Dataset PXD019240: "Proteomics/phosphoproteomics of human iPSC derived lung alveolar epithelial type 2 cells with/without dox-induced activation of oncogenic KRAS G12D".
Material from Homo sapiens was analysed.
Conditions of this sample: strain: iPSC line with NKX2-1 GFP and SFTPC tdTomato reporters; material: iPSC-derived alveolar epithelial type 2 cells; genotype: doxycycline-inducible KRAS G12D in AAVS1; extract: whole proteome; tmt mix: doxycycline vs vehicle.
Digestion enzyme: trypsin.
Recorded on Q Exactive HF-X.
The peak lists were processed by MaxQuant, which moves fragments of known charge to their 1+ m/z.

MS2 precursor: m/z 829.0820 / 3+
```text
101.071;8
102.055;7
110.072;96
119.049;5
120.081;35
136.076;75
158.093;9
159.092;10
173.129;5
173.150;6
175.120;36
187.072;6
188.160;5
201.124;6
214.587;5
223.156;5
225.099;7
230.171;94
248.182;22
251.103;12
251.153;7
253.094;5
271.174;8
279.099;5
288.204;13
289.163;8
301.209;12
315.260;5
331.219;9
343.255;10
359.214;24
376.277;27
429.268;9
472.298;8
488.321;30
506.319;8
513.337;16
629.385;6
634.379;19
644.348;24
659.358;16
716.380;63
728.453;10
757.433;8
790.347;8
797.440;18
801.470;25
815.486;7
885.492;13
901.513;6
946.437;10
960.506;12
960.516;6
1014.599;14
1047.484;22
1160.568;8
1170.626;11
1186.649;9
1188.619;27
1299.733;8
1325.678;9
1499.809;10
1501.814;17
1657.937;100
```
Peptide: (tmt)-LYQYYLDHLTGVGNNSEGGR
Est. probability: 0.99
Calculated mass: 2484.2236 Da
Precursor mass error: +0.2 ppm
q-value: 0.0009
Protein's organism: Homo sapiens
Observed mass: 2484.224 Da
Residues whose order the peaks leave open: L6-D7, G11-V12, G13-E17
Matched peaks:
* 175.120 = y1
* 289.163 = y3
* 790.347 = y8
* 946.437 = y10
* 1047.484 = y11
* 1160.568 = y12
* 343.255 = b1
* 506.319 = b2
* 634.379 = b3
* 797.440 = b4
* 960.506 = b5
* 1188.619 = b7
* 1325.678 = b8
* 158.093 = y1-NH3
* 315.260 = a1
* 101.071 = Imm-Q
* 102.055 = Imm-E
* 110.072 = Imm-H
* 136.076 = Imm-Y
* 230.171 = intact tag